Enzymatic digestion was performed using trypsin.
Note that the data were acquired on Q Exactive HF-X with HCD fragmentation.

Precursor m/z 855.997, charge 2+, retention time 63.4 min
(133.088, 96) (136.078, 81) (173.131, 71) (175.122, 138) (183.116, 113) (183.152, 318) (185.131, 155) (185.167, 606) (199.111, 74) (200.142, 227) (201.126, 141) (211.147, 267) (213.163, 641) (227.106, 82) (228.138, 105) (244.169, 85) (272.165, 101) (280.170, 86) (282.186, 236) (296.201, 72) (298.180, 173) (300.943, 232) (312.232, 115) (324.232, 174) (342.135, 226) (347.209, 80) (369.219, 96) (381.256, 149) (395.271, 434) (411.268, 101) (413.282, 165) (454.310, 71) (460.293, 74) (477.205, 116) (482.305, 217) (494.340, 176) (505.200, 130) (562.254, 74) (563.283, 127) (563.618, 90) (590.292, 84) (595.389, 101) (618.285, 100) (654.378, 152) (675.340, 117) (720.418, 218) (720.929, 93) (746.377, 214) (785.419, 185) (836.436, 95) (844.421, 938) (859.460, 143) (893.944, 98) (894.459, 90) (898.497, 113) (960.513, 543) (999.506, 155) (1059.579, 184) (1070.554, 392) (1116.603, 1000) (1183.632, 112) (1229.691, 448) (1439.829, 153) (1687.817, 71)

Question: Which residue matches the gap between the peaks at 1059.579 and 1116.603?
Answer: The spacing comes out at 57.024. That corresponds to glycine (G), residue mass 57.021.

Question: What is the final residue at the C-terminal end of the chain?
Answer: Arginine, written R.

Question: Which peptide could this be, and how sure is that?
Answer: IASPILGVTLALEEER (secure)

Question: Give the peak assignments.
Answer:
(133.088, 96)[?] (136.078, 81)[?] (173.131, 71)[?] (175.122, 138)[y1] (183.116, 113)[?] (183.152, 318)[?] (185.131, 155)[b2] (185.167, 606)[?] (199.111, 74)[?] (200.142, 227)[?] (201.126, 141)[?] (211.147, 267)[?] (213.163, 641)[?] (227.106, 82)[?] (228.138, 105)[?] (244.169, 85)[a3] (272.165, 101)[b3] (280.170, 86)[internal SPI-H2O] (282.186, 236)[?] (296.201, 72)[?] (298.180, 173)[internal SPI] (300.943, 232)[?] (312.232, 115)[?] (324.232, 174)[internal PIL] (342.135, 226)[?] (347.209, 80)[?] (369.219, 96)[b4] (381.256, 149)[internal PILG] (395.271, 434)[?] (411.268, 101)[internal SPIL] (413.282, 165)[?] (454.310, 71)[a5] (460.293, 74)[?] (477.205, 116)[?] (482.305, 217)[b5] (494.340, 176)[?] (505.200, 130)[?] (562.254, 74)[y4] (563.283, 127)[?] (563.618, 90)[?] (590.292, 84)[?] (595.389, 101)[b6] (618.285, 100)[?] (654.378, 152)[?] (675.340, 117)[y5] (720.418, 218)[y13 2+] (720.929, 93)[?] (746.377, 214)[y6] (785.419, 185)[?] (836.436, 95)[?] (844.421, 938)[?] (859.460, 143)[y7] (893.944, 98)[?] (894.459, 90)[?] (898.497, 113)[?] (960.513, 543)[y8] (999.506, 155)[?] (1059.579, 184)[y9] (1070.554, 392)[?] (1116.603, 1000)[y10] (1183.632, 112)[?] (1229.691, 448)[y11] (1439.829, 153)[y13] (1687.817, 71)[?]

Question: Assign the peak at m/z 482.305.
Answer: The identity of the m/z 482.305 peak is b5: the first 5 residues (IASPI), charge 1+.

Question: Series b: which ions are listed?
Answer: b2, b3, b4, b5 and b6.